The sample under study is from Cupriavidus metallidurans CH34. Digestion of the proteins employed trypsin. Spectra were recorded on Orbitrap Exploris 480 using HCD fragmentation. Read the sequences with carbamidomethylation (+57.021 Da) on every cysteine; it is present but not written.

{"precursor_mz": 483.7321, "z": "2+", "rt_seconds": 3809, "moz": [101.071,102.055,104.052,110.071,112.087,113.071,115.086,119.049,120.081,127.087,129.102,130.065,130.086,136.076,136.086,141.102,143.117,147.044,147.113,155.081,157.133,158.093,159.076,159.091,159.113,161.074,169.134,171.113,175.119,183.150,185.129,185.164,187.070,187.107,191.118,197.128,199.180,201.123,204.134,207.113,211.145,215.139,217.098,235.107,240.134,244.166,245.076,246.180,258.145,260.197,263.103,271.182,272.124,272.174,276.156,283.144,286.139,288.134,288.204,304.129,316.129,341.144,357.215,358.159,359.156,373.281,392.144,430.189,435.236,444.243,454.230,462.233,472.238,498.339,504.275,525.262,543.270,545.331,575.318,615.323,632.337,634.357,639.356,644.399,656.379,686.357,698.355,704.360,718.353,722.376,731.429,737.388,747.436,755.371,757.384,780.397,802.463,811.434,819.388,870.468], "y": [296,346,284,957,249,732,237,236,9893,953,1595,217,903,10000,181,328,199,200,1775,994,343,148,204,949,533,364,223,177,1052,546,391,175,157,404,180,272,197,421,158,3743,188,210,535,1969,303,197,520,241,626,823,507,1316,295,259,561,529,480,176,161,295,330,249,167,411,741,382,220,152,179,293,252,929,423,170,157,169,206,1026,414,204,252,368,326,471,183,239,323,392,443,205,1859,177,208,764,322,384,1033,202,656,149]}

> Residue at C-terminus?
Lysine [K].

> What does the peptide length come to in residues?
Peptide length = 7 residues.

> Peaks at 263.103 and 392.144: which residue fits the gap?
The two peaks differ by 129.041; this matches glutamate (E), residue mass 129.043.

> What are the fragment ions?
147.113	y1
276.156	y2
462.233	y3
575.318	y4
704.360	y5
819.388	y6
263.103	b2
392.144	b3
129.102	y1-H2O
130.086	y1-NH3
258.145	y2-H2O
686.357	y5-H2O
235.107	a2
358.159	int(DEI)
102.055	immonium E
120.081	immonium F
159.091	immonium W

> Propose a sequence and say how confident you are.
FDEIWEK
Est. probability: 99%
Looks chimeric with: YASVGDIIK [z=2] - y2 260.197, y3 373.281, y5 545.331, y6 644.399, y7 731.429, y8 802.463